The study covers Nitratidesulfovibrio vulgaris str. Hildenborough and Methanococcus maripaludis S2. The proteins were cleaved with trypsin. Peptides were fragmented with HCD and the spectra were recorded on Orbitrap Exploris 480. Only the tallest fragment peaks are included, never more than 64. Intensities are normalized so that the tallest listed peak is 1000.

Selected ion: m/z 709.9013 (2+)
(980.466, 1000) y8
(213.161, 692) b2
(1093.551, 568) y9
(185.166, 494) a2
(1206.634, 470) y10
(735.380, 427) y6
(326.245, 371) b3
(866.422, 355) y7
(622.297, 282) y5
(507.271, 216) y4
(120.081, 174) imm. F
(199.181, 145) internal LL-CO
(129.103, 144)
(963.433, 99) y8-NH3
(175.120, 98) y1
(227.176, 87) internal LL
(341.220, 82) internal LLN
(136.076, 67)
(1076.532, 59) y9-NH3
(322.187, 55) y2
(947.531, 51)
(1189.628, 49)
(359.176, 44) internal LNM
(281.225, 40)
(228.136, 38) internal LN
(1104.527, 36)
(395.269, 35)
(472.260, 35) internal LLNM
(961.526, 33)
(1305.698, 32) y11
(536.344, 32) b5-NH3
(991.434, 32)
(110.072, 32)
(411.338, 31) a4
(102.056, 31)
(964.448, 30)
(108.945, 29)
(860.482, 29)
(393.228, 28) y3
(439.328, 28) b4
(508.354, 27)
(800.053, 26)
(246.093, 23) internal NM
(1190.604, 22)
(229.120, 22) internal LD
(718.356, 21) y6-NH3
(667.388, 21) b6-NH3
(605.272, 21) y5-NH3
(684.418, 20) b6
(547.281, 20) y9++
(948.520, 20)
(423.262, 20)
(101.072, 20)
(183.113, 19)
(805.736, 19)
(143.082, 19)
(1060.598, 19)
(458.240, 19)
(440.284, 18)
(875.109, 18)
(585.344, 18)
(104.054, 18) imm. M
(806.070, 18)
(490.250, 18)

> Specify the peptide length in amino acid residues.
12 amino acid residues.

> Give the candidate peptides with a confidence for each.
LVLLNMLDNAFR
Probability: 0.99

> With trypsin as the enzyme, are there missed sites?
None present.

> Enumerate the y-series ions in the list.
y1, y2, y3, y4, y5, y6, y7, y8, y9, y10 and y11.

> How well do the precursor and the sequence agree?
The m/z calculates to 709.8949, so the error is +9.1 ppm.